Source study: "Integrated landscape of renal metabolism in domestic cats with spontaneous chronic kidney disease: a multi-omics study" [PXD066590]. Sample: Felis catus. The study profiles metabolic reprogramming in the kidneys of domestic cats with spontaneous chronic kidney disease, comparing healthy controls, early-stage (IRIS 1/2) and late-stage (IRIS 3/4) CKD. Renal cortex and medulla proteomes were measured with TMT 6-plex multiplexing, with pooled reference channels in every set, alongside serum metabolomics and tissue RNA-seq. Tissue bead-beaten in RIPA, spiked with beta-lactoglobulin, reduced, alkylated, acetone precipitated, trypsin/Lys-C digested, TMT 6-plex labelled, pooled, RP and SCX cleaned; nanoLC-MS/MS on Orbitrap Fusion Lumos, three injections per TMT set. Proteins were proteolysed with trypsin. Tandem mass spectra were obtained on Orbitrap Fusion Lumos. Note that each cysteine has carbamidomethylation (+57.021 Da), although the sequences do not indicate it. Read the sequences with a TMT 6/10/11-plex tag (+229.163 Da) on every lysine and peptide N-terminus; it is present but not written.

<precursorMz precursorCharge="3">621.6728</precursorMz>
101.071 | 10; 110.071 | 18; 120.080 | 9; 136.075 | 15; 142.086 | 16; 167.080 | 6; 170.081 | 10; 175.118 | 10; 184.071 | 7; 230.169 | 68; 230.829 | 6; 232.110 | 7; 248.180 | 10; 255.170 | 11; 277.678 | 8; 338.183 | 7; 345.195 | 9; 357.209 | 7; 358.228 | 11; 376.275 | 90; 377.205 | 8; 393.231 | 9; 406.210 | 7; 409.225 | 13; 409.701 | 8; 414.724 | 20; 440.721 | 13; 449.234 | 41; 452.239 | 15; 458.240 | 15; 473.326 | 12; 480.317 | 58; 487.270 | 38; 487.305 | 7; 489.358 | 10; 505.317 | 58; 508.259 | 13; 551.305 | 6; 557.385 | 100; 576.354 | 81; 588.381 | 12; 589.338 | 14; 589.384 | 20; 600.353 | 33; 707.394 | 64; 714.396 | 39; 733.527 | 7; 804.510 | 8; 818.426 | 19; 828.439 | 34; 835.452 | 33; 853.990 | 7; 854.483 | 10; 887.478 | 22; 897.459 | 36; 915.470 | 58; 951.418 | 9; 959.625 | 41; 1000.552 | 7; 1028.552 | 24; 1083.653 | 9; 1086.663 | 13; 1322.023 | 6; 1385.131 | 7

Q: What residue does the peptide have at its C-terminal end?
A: K = lysine.

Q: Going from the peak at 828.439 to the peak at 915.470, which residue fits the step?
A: Gap: 87.031 | Match: serine (S) | Residue mass: 87.032

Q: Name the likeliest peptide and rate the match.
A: QELNNSLQMAEK
Confidence: high, 99%
Next best: -

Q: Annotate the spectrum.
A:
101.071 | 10 [imm. Q]; 110.071 | 18 [unknown]; 120.080 | 9 [unknown]; 136.075 | 15 [unknown]; 142.086 | 16 [unknown]; 167.080 | 6 [unknown]; 170.081 | 10 [unknown]; 175.118 | 10 [unknown]; 184.071 | 7 [unknown]; 230.169 | 68 [cleaved tag]; 230.829 | 6 [unknown]; 232.110 | 7 [unknown]; 248.180 | 10 [unknown]; 255.170 | 11 [unknown]; 277.678 | 8 [unknown]; 338.183 | 7 [unknown]; 345.195 | 9 [y4-H2O^2]; 357.209 | 7 [unknown]; 358.228 | 11 [b1]; 376.275 | 90 [y1]; 377.205 | 8 [unknown]; 393.231 | 9 [unknown]; 406.210 | 7 [unknown]; 409.225 | 13 [y5-H2O^2]; 409.701 | 8 [unknown]; 414.724 | 20 [unknown]; 440.721 | 13 [unknown]; 449.234 | 41 [unknown]; 452.239 | 15 [unknown]; 458.240 | 15 [unknown]; 473.326 | 12 [unknown]; 480.317 | 58 [unknown]; 487.270 | 38 [b2]; 487.305 | 7 [y2-H2O]; 489.358 | 10 [unknown]; 505.317 | 58 [y2]; 508.259 | 13 [unknown]; 551.305 | 6 [unknown]; 557.385 | 100 [unknown]; 576.354 | 81 [y3]; 588.381 | 12 [unknown]; 589.338 | 14 [unknown]; 589.384 | 20 [unknown]; 600.353 | 33 [b3]; 707.394 | 64 [y4]; 714.396 | 39 [b4]; 733.527 | 7 [unknown]; 804.510 | 8 [unknown]; 818.426 | 19 [y5-NH3]; 828.439 | 34 [b5]; 835.452 | 33 [y5]; 853.990 | 7 [unknown]; 854.483 | 10 [unknown]; 887.478 | 22 [a6]; 897.459 | 36 [b6-H2O]; 915.470 | 58 [b6]; 951.418 | 9 [unknown]; 959.625 | 41 [unknown]; 1000.552 | 7 [unknown]; 1028.552 | 24 [b7]; 1083.653 | 9 [unknown]; 1086.663 | 13 [unknown]; 1322.023 | 6 [unknown]; 1385.131 | 7 [unknown]

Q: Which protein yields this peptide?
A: Clusterin (CLU, A0ABI7ZKA1), residues 334 to 345.

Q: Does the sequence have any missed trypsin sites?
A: No.